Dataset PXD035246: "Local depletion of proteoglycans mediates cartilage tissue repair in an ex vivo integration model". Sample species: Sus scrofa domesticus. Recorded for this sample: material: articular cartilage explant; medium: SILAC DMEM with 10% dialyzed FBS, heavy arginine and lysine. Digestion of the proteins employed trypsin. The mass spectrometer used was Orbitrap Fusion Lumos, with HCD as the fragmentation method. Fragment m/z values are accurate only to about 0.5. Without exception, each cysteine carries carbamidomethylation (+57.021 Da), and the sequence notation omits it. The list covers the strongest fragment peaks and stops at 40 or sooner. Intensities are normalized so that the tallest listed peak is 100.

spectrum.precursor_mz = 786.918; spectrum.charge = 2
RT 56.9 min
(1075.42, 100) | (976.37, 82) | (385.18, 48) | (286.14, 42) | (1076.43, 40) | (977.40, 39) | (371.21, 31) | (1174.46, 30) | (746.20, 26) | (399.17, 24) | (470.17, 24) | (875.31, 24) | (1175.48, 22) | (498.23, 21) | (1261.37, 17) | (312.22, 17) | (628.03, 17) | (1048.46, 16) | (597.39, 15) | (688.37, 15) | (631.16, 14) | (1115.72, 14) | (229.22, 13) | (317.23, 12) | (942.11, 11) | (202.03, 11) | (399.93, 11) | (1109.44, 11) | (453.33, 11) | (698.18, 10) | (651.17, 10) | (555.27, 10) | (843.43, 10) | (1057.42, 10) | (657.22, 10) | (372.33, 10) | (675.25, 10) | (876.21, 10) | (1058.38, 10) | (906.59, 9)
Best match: LGDLVVTEAGWDGLK, 0.99
Calculated mass: 1571.8195 Da
Explained intensity: 67%
Backbone bonds with an ion: 8 of 14
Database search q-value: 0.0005
Observed mass: 1571.821 Da
Assignments:
(1075.42, 100) (y10) | (976.37, 82) (y9) | (385.18, 48) (?) | (286.14, 42) (b3) | (1076.43, 40) (y10 M+1) | (977.40, 39) (y9 M+1) | (371.21, 31) (a4) | (1174.46, 30) (y11) | (746.20, 26) (y7) | (399.17, 24) (b4) | (470.17, 24) (a5) | (875.31, 24) (y8) | (1175.48, 22) (y11 M+1) | (498.23, 21) (b5) | (1261.37, 17) (?) | (312.22, 17) (?) | (628.03, 17) (?) | (1048.46, 16) (?) | (597.39, 15) (b6) | (688.37, 15) (?) | (631.16, 14) (?) | (1115.72, 14) (?) | (229.22, 13) (?) | (317.23, 12) (y3) | (942.11, 11) (?) | (202.03, 11) (?) | (399.93, 11) (?) | (1109.44, 11) (?) | (453.33, 11) (?) | (698.18, 10) (b7) | (651.17, 10) (?) | (555.27, 10) (?) | (843.43, 10) (?) | (1057.42, 10) (y10-H2O) | (657.22, 10) (y6-H2O) | (372.33, 10) (?) | (675.25, 10) (y6) | (876.21, 10) (y8 M+1) | (1058.38, 10) (?) | (906.59, 9) (?)